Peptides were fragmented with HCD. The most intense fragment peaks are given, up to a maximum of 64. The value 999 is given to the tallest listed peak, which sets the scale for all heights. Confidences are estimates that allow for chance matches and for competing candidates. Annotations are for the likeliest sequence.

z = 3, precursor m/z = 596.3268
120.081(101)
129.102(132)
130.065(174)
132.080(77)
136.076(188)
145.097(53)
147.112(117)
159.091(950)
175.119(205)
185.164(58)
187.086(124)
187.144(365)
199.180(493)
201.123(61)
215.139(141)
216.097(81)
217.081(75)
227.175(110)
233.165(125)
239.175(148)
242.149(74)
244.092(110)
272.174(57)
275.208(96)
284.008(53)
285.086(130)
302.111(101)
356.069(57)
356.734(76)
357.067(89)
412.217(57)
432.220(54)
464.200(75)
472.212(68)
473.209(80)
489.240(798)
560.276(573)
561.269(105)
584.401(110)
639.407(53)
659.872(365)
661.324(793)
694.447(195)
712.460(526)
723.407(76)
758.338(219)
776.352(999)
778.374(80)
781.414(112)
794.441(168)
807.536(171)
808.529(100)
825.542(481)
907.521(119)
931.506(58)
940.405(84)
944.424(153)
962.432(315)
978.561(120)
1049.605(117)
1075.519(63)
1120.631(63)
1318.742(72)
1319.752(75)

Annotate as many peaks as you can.
mz,ion
159.09,W immonium
175.12,y1
187.14,int(TI-CO)
215.14,int(TI)
217.08,int(DT)
242.15,int(LQ)
302.11,int(WD)
356.73,b6(2+)
432.22,y3
472.21,y4-NH3
473.21,y8-NH3(2+)
489.24,y4
560.28,y5
661.32,y6
712.46,b6
758.34,y7-H2O
776.35,y7
807.54,b7-H2O
808.53,b7-NH3
825.54,b7
944.42,y8-H2O
962.43,y8
1075.52,y9

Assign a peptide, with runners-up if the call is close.
KTIKLQIWDTAGQER, highly likely

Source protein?
Ras-related protein Rab-1A (RAB1A, P62820), residues 58 to 72 (shared; other genes: 2).

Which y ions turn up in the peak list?
y1, y3, y4, y5, y6, y7, y8 and y9.

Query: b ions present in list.
b6 and b7.